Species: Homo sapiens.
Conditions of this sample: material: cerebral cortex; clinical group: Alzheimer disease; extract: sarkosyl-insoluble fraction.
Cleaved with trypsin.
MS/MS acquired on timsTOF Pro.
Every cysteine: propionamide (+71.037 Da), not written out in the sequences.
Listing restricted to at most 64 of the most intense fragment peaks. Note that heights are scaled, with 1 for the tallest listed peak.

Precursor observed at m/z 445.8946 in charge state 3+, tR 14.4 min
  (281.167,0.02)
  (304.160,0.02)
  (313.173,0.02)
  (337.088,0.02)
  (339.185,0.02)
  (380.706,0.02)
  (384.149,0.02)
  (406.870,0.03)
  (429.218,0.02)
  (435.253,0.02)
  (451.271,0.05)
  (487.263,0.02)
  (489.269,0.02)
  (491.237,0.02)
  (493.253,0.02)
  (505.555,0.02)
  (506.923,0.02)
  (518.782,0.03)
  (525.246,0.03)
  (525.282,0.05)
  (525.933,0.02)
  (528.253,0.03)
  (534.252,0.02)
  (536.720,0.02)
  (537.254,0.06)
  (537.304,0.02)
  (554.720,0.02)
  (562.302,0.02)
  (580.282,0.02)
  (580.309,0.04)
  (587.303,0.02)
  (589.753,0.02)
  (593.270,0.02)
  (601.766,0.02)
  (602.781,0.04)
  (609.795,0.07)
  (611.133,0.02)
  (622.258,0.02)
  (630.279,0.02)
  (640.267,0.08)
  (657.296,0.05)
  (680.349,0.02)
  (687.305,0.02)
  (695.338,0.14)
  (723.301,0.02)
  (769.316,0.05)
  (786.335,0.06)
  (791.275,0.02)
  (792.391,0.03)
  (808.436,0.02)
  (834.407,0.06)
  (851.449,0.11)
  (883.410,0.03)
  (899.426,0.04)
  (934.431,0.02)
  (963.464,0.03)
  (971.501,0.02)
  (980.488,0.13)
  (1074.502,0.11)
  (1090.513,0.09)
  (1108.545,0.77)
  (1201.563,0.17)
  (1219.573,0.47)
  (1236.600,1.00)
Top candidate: VQQERDELYR (99%)
Mods: none
Calculated mass: 1334.6579 Da
Source protein: Dynein regulatory complex subunit 4 (GAS8, O95995)
Taxon: Homo sapiens
Precursor neutral mass: 1334.662 Da
Order taken from the database: L8-R10
Annotated peaks: y3 = 451.27, b8-NH3²⁺ = 491.24, y4-H2O = 562.30, y4 = 580.31, y9-H2O²⁺ = 609.80, y5 = 695.34, y6-NH3 = 834.41, y6 = 851.45, y7-NH3 = 963.46, y7 = 980.49, y8-H2O = 1090.51, y8 = 1108.55, y9-NH3 = 1219.57, y9 = 1236.60